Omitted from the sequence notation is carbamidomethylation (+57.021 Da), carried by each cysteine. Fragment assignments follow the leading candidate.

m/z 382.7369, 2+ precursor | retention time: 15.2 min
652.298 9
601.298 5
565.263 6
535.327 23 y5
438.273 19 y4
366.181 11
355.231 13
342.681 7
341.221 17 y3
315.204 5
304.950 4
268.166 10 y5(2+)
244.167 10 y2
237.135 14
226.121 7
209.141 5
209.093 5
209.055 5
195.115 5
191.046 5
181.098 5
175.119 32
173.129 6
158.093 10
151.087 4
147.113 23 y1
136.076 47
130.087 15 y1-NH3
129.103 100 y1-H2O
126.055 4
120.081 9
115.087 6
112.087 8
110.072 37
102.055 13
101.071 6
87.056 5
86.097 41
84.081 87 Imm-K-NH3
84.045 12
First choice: KTPPPPK - 95%
Monoisotopic mass: 763.4592 Da; Mass error: +0.0 ppm; Matched intensity: 47%; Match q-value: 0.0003; Neutral mass: 763.459 Da; Stretches of unproven order: K1-T2

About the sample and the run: Species: Bombyx mori. Recorded for this sample: material: whole animal; time: pupa, day 3 post-pupation; stage: pupa. Peptides were produced with trypsin as the protease. Which instrument and fragmentation? Orbitrap Exploris 480 and HCD.